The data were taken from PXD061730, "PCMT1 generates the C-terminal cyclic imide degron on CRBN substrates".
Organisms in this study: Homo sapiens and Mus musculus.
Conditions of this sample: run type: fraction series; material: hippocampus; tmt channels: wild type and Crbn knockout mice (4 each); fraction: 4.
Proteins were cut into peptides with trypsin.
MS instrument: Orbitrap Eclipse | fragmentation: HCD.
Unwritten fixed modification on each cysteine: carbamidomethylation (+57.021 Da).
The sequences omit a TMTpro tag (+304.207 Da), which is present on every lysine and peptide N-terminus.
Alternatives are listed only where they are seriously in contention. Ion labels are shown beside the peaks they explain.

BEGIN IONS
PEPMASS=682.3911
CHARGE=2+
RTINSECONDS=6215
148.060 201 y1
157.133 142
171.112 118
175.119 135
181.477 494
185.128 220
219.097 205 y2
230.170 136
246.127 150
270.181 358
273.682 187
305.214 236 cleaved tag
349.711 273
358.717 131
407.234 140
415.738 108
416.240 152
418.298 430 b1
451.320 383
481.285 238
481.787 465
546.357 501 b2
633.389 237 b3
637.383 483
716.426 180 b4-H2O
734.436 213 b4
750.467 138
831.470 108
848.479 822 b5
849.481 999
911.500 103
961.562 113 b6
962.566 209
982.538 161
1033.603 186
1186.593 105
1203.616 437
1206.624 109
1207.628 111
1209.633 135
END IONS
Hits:
1. LQSTNLALAE 0.99
Calculated mass: 1362.7679 Da | Error: -0.2 ppm | Bonds covered: 8 of 9 | Measured neutral mass: 1362.768 Da